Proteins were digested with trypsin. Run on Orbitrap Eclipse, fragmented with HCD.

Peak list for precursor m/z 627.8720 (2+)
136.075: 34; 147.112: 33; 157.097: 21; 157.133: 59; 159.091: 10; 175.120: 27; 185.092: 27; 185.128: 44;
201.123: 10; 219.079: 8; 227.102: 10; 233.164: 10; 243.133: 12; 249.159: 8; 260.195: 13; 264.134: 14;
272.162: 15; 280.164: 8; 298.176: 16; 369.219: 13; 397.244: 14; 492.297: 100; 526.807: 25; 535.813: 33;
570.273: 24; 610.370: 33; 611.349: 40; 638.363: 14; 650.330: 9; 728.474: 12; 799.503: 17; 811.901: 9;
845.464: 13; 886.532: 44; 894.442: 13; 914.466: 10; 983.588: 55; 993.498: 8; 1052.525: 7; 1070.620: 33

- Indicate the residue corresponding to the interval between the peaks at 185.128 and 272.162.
  The observed gap, 87.034, agrees with the residue mass of serine (S), 87.032.

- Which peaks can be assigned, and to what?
  m/z 147.11: y1
m/z 260.20: y2
m/z 728.47: y6
m/z 799.50: y7
m/z 886.53: y8
m/z 983.59: y9
m/z 492.30: y9²⁺
m/z 1070.62: y10
m/z 535.81: y10²⁺
m/z 185.13: b2
m/z 272.16: b3
m/z 526.81: y10-H2O²⁺
m/z 157.13: a2
m/z 157.10: internal-SP-CO
m/z 185.09: internal-SP
m/z 201.12: internal-LS
m/z 280.16: internal-LSP-H2O
m/z 298.18: internal-LSP

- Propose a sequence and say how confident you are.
  ALSPSAQNLLLK - confident